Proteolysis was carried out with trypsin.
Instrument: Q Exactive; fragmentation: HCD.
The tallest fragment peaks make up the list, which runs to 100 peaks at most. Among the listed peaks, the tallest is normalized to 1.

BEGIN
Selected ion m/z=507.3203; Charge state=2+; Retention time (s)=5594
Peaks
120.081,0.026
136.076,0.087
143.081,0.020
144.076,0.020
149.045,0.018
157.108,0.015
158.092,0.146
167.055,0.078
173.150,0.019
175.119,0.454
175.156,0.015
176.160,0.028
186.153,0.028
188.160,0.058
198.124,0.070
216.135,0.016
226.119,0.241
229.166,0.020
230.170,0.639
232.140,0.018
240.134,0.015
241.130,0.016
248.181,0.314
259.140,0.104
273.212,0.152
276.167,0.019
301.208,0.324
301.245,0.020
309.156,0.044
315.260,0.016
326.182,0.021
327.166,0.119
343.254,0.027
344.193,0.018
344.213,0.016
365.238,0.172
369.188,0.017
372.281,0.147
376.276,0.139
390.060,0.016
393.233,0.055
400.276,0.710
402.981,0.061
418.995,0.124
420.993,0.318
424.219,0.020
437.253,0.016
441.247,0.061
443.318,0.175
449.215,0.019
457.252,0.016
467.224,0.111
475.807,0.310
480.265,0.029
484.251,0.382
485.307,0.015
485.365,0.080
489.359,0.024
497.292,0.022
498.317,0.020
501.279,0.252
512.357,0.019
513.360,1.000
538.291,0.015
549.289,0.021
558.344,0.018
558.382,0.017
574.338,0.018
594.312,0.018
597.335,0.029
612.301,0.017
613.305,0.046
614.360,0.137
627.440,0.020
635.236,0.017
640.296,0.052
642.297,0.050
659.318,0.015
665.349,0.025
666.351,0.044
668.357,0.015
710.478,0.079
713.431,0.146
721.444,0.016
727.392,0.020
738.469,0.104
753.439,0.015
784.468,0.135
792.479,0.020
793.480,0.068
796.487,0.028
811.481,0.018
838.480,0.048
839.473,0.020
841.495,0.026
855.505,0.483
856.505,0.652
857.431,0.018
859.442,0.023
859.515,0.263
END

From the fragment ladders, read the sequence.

Precursor m/z 507.3203 at 2+ works out to 1012.626 Da neutral mass.

y series from the C-terminal end, starting value H2O + H+ (19.018):
y1 175.119: +156.101 = R
y2 276.167: +101.048 = T
y4 501.279: +225.112 = a gap that could be P + Q
y5 614.360: +113.081 = L/I
y6 713.431: +99.071 = V
Going from the last y ion to the whole peptide (MH+): 300.20 = A with the terminal +229.16

b ions in order from the N-terminus, measured from a proton (1.007):
b1 301.208: +300.201 = A with the terminal +229.16
b2 400.276: +99.068 = V
b3 513.360: +113.084 = L/I
b5 738.469: +225.109 = a gap that could be P + Q
MH+ less water exceeds the last b ion by 257.15, corresponding to a gap that could be R + T

Combined: (+229.16)-AVL[225.109]TR. These steps give only the mass of each gap. Any L could be I.

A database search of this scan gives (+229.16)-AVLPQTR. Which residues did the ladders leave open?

225.109: PQ, 225.111 by calculation
Calculated mass 1012.623 Da; observed 1012.626 Da.

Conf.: 90%
Fragment annotation: 157.108 [y1-18], 158.092 [y1-17], 175.119 [y1], 198.124 [int(PQ-28)], 226.119 [int(PQ)], 230.170 [intact tag], 259.140 [y2-17], 273.212 [a1], 276.167 [y2], 301.208 [b1], 309.156 [int(PQT-18)], 327.166 [int(PQT)], 372.281 [a2], 400.276 [b2], 484.251 [y4-17], 485.365 [a3], 498.317 [parent-18^2], 501.279 [y4], 513.360 [b3], 597.335 [y5-17], 614.360 [y5], 710.478 [a5], 713.431 [y6], 721.444 [b5-17], 738.469 [b5]